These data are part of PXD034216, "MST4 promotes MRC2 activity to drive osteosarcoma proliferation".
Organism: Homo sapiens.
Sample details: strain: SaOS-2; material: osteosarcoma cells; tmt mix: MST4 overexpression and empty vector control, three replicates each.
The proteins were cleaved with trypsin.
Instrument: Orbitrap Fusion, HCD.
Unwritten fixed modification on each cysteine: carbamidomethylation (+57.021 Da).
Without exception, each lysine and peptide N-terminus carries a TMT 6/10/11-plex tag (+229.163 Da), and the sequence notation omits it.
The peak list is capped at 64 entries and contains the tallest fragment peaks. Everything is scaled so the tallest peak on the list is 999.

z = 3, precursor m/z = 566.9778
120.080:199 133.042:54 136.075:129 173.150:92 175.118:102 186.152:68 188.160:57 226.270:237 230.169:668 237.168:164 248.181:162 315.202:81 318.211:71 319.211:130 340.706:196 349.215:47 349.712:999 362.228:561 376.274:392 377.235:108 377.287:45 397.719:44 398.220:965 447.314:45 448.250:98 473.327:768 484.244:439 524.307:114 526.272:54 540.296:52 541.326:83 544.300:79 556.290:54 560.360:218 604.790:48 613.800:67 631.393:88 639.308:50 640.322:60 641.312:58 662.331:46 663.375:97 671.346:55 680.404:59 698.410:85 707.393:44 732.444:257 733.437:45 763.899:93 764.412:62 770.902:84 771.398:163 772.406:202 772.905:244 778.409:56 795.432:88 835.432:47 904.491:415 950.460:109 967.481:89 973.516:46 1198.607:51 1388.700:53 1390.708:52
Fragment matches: {"imm. F": 120.08, "tag ion": 230.17, "y2^2": 237.17, "b3^2": 340.71, "y1": 376.27, "b1": 377.24, "b4^2": 398.22, "y2": 473.33, "b6^2": 484.24, "b2": 524.31, "y3": 560.36, "b9-H2O^2": 604.79, "b9^2": 613.80, "y4": 631.39, "b10^2": 662.33, "b3-NH3": 663.38, "b3": 680.40, "y5": 732.44, "b4-NH3": 778.41, "b4": 795.43, "b5-NH3": 835.43, "y7": 904.49, "b6-NH3": 950.46, "b6": 967.48}
Top candidate: FFRN(deam)GDTASPK, 99%
Intensity explained: 54%
Bonds covered: 9 of 10
Source protein: Protein disulfide-isomerase (P4HB, P07237)
Residues the ladder does not order: G5-D6